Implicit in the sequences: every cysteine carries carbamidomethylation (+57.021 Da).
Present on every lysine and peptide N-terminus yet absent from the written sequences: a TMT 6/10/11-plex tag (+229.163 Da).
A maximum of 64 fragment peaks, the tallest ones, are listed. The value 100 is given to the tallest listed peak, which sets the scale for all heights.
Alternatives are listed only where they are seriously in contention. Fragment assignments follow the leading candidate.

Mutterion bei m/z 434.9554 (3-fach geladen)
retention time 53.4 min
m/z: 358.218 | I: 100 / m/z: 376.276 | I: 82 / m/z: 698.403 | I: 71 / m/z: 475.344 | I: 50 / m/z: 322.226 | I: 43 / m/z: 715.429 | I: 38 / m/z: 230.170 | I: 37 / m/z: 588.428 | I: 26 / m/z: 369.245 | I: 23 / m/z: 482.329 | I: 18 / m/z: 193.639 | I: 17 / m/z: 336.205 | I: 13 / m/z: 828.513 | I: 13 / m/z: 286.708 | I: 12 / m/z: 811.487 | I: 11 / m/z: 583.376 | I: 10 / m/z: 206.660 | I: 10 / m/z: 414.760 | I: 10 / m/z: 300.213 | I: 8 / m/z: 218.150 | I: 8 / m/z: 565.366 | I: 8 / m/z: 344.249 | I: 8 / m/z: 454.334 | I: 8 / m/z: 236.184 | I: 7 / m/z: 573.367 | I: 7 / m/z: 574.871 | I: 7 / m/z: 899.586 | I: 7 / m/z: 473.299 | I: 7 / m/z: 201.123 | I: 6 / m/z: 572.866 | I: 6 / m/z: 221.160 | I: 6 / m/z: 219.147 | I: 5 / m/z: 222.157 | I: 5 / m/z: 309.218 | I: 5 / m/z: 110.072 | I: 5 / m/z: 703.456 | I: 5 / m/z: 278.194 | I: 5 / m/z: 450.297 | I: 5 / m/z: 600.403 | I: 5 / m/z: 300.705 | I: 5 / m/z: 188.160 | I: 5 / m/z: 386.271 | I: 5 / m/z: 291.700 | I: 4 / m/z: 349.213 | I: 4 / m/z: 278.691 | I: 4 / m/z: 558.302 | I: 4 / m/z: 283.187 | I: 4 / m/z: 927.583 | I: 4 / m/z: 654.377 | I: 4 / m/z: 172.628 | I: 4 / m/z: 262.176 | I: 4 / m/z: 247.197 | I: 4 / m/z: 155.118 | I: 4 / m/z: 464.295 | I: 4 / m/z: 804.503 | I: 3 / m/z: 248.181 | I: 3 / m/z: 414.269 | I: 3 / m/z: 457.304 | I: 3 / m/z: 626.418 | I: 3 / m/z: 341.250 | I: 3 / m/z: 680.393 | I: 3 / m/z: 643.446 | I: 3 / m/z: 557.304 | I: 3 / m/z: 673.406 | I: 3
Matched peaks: 193.639 is b1²⁺, 230.170 is intact tag, 291.700 is b3-H2O²⁺, 300.705 is b3²⁺, 349.213 is b4-H2O²⁺, 358.218 is b4²⁺, 376.276 is y1, 386.271 is b1, 414.760 is b5²⁺, 464.295 is b6²⁺, 475.344 is y2, 482.329 is b2-NH3, 583.376 is b3-NH3, 588.428 is y3, 600.403 is b3, 698.403 is b4-NH3, 703.456 is y4, 715.429 is b4, 804.503 is y5, 811.487 is b5-NH3, 828.513 is b5, 899.586 is a6, 927.583 is b6
Match: RLTDLVK (confidence 99%)
Molecular formula: C53[13C]8H109N13[15N]2O15; Monoisotopic mass: 1301.8437 Da; Share of listed intensity explained: 65%; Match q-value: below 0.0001; Measured neutral mass: 1301.844 Da; Order not shown by the fragments: none

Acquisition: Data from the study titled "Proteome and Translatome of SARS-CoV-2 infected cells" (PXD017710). The sample was prepared from Homo sapiens. Conditions of this sample: run type: fraction series; material: cells; fraction: 7. The proteins were cleaved with trypsin. Data were collected with HCD fragmentation on Q Exactive HF.